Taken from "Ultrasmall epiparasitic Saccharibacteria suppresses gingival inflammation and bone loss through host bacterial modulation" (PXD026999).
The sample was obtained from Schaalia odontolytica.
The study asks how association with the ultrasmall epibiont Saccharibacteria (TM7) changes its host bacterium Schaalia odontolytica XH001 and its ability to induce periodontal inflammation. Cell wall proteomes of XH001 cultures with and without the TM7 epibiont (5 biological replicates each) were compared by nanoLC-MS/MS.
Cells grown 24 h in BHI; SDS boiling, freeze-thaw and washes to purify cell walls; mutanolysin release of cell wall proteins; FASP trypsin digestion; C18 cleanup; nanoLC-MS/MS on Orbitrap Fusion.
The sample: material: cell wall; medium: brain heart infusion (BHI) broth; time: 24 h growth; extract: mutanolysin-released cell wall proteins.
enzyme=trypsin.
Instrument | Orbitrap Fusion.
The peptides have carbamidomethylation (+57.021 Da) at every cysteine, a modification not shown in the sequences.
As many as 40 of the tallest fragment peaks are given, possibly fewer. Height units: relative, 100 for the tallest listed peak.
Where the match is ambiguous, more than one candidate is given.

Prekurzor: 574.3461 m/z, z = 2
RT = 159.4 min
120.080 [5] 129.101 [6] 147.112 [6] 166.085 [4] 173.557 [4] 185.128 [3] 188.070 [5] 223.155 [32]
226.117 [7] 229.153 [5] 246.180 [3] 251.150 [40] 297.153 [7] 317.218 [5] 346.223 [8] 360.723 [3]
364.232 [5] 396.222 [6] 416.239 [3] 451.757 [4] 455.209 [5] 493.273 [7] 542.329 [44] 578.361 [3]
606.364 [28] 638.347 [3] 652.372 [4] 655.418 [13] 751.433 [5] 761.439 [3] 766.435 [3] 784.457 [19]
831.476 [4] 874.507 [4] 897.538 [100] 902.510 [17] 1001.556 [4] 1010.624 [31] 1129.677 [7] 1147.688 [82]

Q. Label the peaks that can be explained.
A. y1 at 147.112, y2 at 246.180, y3 at 317.218, y5 at 542.329, y6 at 655.418, y7 at 784.457, y8 at 897.538, y9 at 1010.624, b2 at 251.150, b3 at 364.232, b4 at 493.273, b5 at 606.364, b7 at 831.476, b7(2+) at 416.239, b8 at 902.510, b8(2+) at 451.757, y1-18 at 129.101, y2-17 at 229.153, y7-18 at 766.435, b3-18 at 346.223, a2 at 223.155, a5 at 578.361, precursor at 1147.688, int(PQ) at 226.117, int(PQA) at 297.153, int(PQAV) at 396.222

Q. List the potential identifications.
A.
1. HLLEIPQAVK, firm, 99%

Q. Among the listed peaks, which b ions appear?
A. b2, b3, b4, b5, b7 and b8.

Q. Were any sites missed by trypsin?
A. It has none.

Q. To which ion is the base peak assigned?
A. The peak at m/z 897.538 comes from y8, that is, the last 8 residues (LEIPQAVK), charge 1+.